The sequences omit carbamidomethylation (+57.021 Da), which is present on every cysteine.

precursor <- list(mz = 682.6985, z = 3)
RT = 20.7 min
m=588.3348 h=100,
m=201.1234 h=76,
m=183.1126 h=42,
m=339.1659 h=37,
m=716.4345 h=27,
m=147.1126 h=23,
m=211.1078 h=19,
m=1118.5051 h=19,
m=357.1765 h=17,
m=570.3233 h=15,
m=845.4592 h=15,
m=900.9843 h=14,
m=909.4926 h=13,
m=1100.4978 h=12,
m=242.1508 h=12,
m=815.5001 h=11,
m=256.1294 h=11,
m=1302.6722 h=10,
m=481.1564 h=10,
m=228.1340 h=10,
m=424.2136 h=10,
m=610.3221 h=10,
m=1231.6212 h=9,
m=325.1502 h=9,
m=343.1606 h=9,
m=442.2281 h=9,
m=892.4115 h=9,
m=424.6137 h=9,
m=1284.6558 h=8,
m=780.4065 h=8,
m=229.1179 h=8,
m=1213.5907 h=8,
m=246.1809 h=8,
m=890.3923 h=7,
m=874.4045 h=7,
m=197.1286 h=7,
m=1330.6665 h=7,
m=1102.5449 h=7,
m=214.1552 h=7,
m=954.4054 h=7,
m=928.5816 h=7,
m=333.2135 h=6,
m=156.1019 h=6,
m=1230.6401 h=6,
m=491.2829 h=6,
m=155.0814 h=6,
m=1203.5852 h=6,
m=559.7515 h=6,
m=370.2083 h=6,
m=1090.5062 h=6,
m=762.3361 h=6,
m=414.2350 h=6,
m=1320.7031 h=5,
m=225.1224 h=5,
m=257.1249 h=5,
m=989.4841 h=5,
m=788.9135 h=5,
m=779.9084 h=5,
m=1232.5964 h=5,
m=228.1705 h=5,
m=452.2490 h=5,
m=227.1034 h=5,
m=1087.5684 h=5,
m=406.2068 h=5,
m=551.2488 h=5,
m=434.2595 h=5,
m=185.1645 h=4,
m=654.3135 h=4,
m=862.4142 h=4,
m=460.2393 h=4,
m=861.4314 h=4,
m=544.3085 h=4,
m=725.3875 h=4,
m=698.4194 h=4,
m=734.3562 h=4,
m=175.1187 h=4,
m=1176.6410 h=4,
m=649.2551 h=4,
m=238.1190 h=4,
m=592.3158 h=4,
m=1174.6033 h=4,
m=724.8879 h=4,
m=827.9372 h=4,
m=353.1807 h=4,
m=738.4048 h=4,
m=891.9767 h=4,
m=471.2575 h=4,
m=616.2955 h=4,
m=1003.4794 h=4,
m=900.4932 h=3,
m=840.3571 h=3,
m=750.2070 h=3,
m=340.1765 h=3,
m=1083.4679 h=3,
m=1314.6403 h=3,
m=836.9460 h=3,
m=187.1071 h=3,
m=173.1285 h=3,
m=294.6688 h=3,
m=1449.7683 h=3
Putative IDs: none found

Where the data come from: organism=Saccharomyces cerevisiae. Sample conditions: strain: BY4741; material: anti-HA immunoprecipitate of cell lysate; genotype: rub1 deletion expressing HA-tagged P. falciparum NEDD8; treatment: anti-HA immunoprecipitation; medium: YPD; extract: in-gel tryptic digest. Proteolysis: trypsin. Measured on Q Exactive HF (HCD).